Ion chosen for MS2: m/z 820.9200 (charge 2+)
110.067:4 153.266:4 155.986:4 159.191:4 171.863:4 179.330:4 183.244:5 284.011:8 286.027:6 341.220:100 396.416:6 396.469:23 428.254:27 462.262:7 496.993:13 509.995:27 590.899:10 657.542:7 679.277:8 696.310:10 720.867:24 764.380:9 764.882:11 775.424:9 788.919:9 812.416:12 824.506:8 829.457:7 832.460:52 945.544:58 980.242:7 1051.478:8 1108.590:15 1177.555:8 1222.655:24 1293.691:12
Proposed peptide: ISM(ox)ANYLGSFLSPPK
Reliability: 90%
Chemical formula: C75H117N17O22S; Calculated mass: 1639.8280 Da; Taxon: Homo sapiens; Neutral mass: 1639.825 Da
Explained peaks:
y_3	341.220
y_4	428.254
b_6-NH3	679.277
b_6	696.310
y_13(2+)	720.867
y_14(2+)	764.380
y_14(2+) iso1	764.882
parent-NH3(2+)	812.416
y_8	832.460
y_9	945.544
y_11	1222.655
y_12	1293.691

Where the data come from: The sample was taken from Homo sapiens. Fragmented by HCD.